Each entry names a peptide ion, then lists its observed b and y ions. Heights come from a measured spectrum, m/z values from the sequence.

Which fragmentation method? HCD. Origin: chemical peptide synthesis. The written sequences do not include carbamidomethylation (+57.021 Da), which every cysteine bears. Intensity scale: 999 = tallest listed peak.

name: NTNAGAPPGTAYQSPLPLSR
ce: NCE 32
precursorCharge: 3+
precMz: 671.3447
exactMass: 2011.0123
mz_array: [769.457, 682.425, 216.098, 742.399, 175.119, 472.288, 897.515, 401.178, 529.237, 626.289, 330.141, 1131.616, 780.363, 375.235, 385.232, 1060.579, 693.872, 341.716, 881.411, 585.372, 1115.512, 1386.738, 723.342, 262.151, 236.648, 1243.570]
intensity_array: [999, 967, 669, 637, 535, 521, 380, 278, 204, 141, 112, 108, 107, 90, 88, 86, 71, 50, 38, 33, 30, 29, 19, 16, 13, 6]
ann: ["y7", "y6", "b2", "y14^2", "y1", "y4", "y8", "b4", "b6", "b7", "b3", "y10", "b9", "y3", "y7^2", "y9", "y13^2", "y6^2", "b10", "y5", "b12", "y13", "b8", "y2", "y4^2", "b13"]

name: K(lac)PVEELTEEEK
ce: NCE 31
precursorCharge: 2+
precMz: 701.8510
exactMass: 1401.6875
mz_array: [147.113, 1006.458, 1202.579, 397.245, 298.176, 635.288, 1105.526, 276.155, 748.372, 601.793, 877.415, 1127.547, 405.198, 534.241, 768.414, 526.287, 655.330, 869.461]
intensity_array: [999, 822, 744, 566, 478, 460, 413, 397, 272, 261, 191, 171, 162, 141, 122, 116, 71, 42]
ann: ["y1", "y8", "y10", "b3", "b2", "y5", "y9", "y2", "y6", "y10^2", "y7", "b9", "y3", "y4", "b6", "b4", "b5", "b7"]

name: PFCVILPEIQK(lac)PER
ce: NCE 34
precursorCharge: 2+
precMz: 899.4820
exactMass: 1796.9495
mz_array: [1068.568, 1181.652, 1294.737, 245.128, 175.119, 1393.805, 842.473, 401.214, 971.516, 729.389, 601.330, 534.788]
intensity_array: [999, 403, 288, 158, 124, 119, 90, 67, 35, 31, 20, 12]
ann: ["y8", "y9", "y10", "b2", "y1", "y11", "y6", "y3", "y7", "y5", "y4", "y8^2"]